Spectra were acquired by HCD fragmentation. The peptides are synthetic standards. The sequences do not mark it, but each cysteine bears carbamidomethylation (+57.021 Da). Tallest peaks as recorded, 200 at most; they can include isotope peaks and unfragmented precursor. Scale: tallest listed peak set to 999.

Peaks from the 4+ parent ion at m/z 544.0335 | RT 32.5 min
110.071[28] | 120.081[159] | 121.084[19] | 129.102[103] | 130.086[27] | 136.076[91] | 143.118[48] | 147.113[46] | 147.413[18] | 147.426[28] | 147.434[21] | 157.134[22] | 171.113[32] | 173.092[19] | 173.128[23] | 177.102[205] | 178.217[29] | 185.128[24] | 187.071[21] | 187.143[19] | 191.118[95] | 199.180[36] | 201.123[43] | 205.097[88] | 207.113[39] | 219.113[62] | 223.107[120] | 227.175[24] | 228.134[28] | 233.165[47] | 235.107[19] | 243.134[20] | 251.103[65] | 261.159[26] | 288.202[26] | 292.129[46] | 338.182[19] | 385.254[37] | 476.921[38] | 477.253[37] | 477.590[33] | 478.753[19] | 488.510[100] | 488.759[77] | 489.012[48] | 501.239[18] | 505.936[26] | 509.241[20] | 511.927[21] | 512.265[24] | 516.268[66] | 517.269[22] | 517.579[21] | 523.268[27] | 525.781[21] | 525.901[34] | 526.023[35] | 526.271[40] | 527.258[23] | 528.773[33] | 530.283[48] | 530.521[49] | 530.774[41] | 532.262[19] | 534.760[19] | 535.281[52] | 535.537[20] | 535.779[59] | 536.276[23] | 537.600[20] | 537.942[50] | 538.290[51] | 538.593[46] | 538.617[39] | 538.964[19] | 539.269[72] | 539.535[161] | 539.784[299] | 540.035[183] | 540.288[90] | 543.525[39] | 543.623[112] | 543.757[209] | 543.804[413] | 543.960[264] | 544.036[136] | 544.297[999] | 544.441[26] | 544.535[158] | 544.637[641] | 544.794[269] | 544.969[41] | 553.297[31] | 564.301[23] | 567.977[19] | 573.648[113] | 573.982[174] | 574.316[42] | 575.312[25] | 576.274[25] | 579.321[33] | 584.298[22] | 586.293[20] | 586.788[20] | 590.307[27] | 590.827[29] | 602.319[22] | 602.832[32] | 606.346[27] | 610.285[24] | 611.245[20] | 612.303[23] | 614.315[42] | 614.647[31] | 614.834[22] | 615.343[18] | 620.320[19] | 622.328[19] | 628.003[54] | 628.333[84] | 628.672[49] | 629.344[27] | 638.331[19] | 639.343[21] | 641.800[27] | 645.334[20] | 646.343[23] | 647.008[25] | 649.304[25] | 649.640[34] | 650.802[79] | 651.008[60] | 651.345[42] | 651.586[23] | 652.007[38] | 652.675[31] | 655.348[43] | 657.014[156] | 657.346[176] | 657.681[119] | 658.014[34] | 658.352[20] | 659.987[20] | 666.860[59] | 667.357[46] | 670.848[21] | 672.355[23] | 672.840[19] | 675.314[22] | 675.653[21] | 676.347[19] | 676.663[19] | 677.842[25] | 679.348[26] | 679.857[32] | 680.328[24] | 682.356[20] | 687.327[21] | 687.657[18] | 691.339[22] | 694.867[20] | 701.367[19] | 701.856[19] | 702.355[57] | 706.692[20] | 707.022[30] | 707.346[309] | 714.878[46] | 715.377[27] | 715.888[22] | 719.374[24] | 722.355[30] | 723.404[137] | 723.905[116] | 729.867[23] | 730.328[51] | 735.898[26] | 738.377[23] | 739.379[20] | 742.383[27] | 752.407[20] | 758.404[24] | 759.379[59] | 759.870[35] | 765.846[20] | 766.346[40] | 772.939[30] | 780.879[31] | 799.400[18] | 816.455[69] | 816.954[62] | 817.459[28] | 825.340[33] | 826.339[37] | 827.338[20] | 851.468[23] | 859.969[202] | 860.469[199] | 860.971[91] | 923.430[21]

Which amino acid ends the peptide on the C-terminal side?
Lysine (K)

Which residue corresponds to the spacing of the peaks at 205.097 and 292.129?
gap=87.032; residue=serine (S); residue mass=87.032

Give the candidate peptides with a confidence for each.
GFSYSSVLQVHQRLHTGEK, confident, 99%

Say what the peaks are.
110.071 -> immonium H | 120.081 -> immonium F | 121.084 -> immonium F M+1 | 129.102 -> y1-H2O | 130.086 -> y1-NH3 | 136.076 -> immonium Y | 147.113 -> y1 | 177.102 -> a2 | 205.097 -> b2 | 292.129 -> b3 | 539.535 -> p-H2O++++ | 539.784 -> p-H2O++++ M+1 | 540.035 -> p-H2O++++ M+2 | 540.288 -> p-H2O++++ M+3 | 544.036 -> p++++ | 553.297 -> y9++ | 573.648 -> y15+++ | 573.982 -> y15+++ M+1 | 574.316 -> y15+++ M+2 | 602.832 -> y10++ | 611.245 -> b6-H2O | 614.315 -> b16+++ | 614.647 -> b16+++ M+1 | 628.003 -> y16+++ | 628.333 -> y16+++ M+1 | 628.672 -> y16+++ M+2 | 657.014 -> y17+++ | 657.346 -> y17+++ M+1 | 657.681 -> y17+++ M+2 | 658.014 -> y17+++ M+3 | 666.860 -> y11++ | 667.357 -> y11++ M+1 | 676.347 -> b18+++ | 723.404 -> y12++ | 723.905 -> y12++ M+1 | 772.939 -> y13++ | 816.455 -> y14++ | 816.954 -> y14++ M+1 | 817.459 -> y14++ M+2 | 859.969 -> y15++ | 860.469 -> y15++ M+1 | 860.971 -> y15++ M+2

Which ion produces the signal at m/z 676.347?
The identity of the m/z 676.347 peak is b18+++: the first 18 residues (GFSYSSVLQVHQRLHTGE), charge 3+.

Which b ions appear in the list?
b2, b3, b16 and b18.

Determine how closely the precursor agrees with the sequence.
Error in ppm: -1.2 (calculated m/z 544.0342).